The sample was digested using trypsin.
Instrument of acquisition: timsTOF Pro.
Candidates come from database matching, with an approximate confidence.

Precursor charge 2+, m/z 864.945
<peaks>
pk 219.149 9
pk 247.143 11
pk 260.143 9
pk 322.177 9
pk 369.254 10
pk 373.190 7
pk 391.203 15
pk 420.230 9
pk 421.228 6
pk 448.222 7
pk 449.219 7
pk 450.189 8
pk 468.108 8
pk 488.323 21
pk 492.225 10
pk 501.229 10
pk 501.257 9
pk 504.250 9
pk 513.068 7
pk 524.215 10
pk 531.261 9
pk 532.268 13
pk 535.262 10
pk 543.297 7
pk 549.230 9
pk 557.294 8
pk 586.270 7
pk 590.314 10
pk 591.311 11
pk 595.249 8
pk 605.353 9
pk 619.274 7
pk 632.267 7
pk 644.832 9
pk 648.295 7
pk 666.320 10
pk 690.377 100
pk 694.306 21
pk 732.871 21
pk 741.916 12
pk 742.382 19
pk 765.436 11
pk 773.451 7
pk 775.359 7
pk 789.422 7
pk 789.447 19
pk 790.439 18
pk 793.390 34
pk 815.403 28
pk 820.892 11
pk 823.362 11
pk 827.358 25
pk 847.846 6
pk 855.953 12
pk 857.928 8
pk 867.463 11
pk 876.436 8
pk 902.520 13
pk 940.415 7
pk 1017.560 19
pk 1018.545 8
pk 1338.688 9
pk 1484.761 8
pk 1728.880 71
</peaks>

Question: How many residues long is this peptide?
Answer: The peptide has 16 residues.

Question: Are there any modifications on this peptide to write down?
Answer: No modifications to list.

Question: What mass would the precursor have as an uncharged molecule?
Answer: 1727.875 Da, i.e. (m/z − 1.00728) × 2.

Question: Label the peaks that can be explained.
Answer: y4 (488.323); y6 +SD (690.377); y7 +V (789.447); y8 +L (902.520); y9 +D (1017.560); y12 +GTY (1338.688); y15^2 +FGS (815.403); b2 +VF (247.143); b4 +GS (391.203); b5 +G (448.222); b8 +TYD (827.358); y14-H2O^2 (732.871); b4-H2O (373.190); b6-H2O (531.261); b7-H2O (694.306); a2 (219.149); parent-H2O^2 (855.953); parent (1728.880)

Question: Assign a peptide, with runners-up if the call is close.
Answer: VFGSGTYDLVSDTLVR (very high)